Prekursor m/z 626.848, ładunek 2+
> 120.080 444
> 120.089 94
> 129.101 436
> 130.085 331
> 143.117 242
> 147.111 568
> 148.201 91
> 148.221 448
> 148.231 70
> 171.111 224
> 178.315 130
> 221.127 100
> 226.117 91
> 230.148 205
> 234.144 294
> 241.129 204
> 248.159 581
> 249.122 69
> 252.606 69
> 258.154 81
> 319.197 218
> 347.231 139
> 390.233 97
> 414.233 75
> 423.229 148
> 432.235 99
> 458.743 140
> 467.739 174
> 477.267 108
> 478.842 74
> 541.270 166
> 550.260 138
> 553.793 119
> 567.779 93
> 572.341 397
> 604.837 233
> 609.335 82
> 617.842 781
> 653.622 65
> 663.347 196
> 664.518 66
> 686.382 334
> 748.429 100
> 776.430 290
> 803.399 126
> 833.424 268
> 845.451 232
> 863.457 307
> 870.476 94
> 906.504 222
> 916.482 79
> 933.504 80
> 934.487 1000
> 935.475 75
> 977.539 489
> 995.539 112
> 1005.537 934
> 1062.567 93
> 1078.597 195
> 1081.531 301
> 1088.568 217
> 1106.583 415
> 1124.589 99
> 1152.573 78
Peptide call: TRYELLSAATK
Assignment confidence: 99%
PTMs: none; Molecular formula: C55H93N15O18
Peaks accounted for: 934.487: b8; 1005.537: b9; 617.842: precursor-H2O++; 248.159: y2; 147.111: y1; 977.539: y9-H2O; 129.101: y1-H2O; 1106.583: b10; 572.341: y6-H2O; 130.085: y1-NH3; 863.457: b7; 776.430: b6; 845.451: b7-H2O; 906.504: a8; 319.197: y3; 1088.568: b10-H2O; 230.148: y2-H2O; 241.129: b2-NH3; 663.347: b5; 423.229: b7-H2O++; 458.743: b8-H2O++; 550.260: b4; 553.793: b10++; 995.539: y9; 477.267: y5; 748.429: a6; 432.235: b7++; 390.233: y4; 258.154: b2; 916.482: b8-H2O
Looks chimeric with: VAFTM[Oxidation]NPQLSK/2 at m/z 626.32, with 171.111: b2; 234.144: y2; 347.231: y3; 686.382: y6; 1081.531: y9; 1152.573: y10

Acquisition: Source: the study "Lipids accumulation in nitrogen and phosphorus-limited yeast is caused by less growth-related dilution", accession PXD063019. Organisms in this study: Yarrowia lipolytica and Rhodotorula toruloides. Sample conditions: strain: IFO0880; material: cells; method: label-free data-dependent acquisition, Orbitrap Fusion Lumos. Protein cleavage by trypsin. These are HCD spectra.